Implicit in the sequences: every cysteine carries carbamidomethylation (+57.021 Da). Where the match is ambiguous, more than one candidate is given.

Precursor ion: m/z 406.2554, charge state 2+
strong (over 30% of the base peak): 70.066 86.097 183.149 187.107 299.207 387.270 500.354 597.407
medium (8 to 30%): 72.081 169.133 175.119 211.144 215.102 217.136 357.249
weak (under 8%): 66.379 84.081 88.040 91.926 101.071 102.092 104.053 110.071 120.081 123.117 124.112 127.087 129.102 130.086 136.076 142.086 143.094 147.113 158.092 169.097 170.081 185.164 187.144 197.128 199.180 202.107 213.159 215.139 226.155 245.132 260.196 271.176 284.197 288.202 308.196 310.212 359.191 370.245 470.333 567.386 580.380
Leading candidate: DVPLVIR
Reliability: near certain
Mods: none
Molecular formula: C37H66N10O10
Error: -0.1 ppm
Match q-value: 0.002
Protein match: Succinate--CoA ligase [ADP-forming] subunit beta (sucC, O27115)
Order not fixed by the main ion series: D1-V2
Marked peaks: 70.066 imm. P | 72.081 imm. V | 86.097 imm. L/I | 88.040 a1 | 158.092 y1-NH3 | 169.133 int. VP-CO | 175.119 y1 | 183.149 int. PL-CO | 185.164 int. LV-CO | 187.107 a2 | 197.128 int. VP | 211.144 int. PL | 213.159 int. LV | 215.102 b2 | 271.176 y2-NH3 | 288.202 y2 | 299.207 y5(2+) | 310.212 int. VPL | 370.245 y3-NH3 | 387.270 y3 | 500.354 y4 | 580.380 y5-NH3 | 597.407 y5

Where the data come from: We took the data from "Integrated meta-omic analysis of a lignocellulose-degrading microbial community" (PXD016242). Sample details: organism: SEM1b microbial consortium (Ruminiclostridium thermocellum, Coprothermobacter proteolyticus, Methanothermobacter thermautotrophicus and others); material: cells from culture; medium: spruce cellulose medium; time: 18 h. Proteolysis: trypsin. Peptides were fragmented with HCD and the spectra were recorded on Q Exactive.